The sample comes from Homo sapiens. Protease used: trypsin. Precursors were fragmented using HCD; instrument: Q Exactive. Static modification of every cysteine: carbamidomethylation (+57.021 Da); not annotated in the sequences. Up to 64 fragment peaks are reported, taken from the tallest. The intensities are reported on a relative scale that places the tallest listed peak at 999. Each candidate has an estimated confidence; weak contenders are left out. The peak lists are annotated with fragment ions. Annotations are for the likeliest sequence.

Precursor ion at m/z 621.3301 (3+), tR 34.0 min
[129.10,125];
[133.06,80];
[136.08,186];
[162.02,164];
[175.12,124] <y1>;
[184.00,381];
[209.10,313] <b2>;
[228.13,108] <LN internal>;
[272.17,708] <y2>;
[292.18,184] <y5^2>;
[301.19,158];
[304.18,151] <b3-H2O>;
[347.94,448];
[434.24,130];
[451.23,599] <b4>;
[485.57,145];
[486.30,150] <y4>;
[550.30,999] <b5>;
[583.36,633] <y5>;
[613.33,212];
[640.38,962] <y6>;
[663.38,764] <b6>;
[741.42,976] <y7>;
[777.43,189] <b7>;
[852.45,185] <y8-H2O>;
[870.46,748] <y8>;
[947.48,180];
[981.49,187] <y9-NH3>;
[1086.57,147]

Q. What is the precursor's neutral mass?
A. From (m/z − 1.00728) × 3 we get 1860.968 Da.

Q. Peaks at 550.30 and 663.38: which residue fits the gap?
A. With a residue mass of 113.08, leucine or isoleucine (L/I) matches the gap of 113.08.

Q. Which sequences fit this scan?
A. HALEVLNSQETGPTLPR, 0.99

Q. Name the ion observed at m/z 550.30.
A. The m/z 550.30 peak is b5, meaning the first 5 residues (HALEV), charge 1+.

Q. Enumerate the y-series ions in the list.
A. y1, y2, y4, y5, y6, y7 and y8.

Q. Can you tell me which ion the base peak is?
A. The ion at m/z 550.30 is b5, corresponding to the first 5 residues (HALEV), charge 1+.

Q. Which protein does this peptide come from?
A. Protein enabled homolog (ENAH, Q8N8S7), residues 106 to 122.